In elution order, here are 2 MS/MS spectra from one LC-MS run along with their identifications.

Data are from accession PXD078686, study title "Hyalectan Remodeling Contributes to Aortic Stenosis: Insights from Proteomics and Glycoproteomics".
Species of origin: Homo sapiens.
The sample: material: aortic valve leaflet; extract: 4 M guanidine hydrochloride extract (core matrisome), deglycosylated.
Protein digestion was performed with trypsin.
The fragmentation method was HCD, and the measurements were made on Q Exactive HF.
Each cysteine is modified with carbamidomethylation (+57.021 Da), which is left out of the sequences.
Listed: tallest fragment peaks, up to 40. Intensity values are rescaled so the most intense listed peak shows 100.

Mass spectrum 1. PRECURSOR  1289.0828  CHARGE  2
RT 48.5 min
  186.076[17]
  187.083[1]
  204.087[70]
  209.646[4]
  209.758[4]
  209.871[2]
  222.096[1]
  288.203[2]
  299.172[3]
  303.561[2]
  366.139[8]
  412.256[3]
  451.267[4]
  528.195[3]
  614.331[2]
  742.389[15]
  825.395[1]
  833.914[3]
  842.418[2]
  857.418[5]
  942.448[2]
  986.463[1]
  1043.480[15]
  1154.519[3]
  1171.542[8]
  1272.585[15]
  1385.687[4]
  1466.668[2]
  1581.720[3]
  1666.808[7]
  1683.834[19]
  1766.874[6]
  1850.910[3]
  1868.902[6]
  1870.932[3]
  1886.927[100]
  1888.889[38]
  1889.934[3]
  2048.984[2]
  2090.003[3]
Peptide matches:
1. LAN[+892.3172]LTQGEDQYYLR isolated at M+1 - 90%
Order not shown by the fragments: L1-N3, L13-R14
Assigned peaks: 186.076 = HexNAc-H2O, 204.087 = HexNAc, 288.203 = y2, 299.172 = b3, 366.139 = HexHexNAc, 412.256 = b4, 451.267 = y3, 528.195 = Hex2HexNAc, 614.331 = y4, 742.389 = y5, 842.418 = Y0(2+), 857.418 = y6, 942.448 = b9, 986.463 = y7, 1043.480 = y8, 1154.519 = y9-NH3, 1171.542 = y9, 1272.585 = y10, 1683.834 = Y0, 1886.927 = Y1, 2090.003 = Y2

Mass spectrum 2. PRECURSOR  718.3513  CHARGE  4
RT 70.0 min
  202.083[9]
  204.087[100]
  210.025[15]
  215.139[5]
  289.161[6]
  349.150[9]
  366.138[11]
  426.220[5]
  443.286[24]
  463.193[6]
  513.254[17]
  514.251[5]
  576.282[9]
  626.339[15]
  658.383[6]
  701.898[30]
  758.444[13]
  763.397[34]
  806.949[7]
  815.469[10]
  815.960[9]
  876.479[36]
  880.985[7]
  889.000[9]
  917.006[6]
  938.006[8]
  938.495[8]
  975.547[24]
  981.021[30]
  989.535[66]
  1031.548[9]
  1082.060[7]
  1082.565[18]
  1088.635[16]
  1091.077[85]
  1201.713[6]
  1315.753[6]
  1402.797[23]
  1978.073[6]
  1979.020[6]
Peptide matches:
1. NSFN[+892.3172]ISNLLVLHLSHNR - 90%
Order not shown by the fragments: N1-S2, N16-R17
Assigned peaks: 202.083 = b2, 204.087 = HexNAc, 289.161 = y2, 349.150 = b3, 366.138 = HexHexNAc, 426.220 = y3, 463.193 = b4, 513.254 = y4, 576.282 = b5, 626.339 = y5, 658.383 = y11(2+), 701.898 = y12(2+), 758.444 = y13(2+), 763.397 = y6, 806.949 = y14-NH3(2+), 815.469 = y14(2+), 876.479 = y7, 889.000 = y15(2+), 975.547 = y8, 989.535 = Y0(2+), 1088.635 = y9, 1091.077 = Y1(2+), 1201.713 = y10, 1315.753 = y11, 1402.797 = y12, 1978.073 = Y0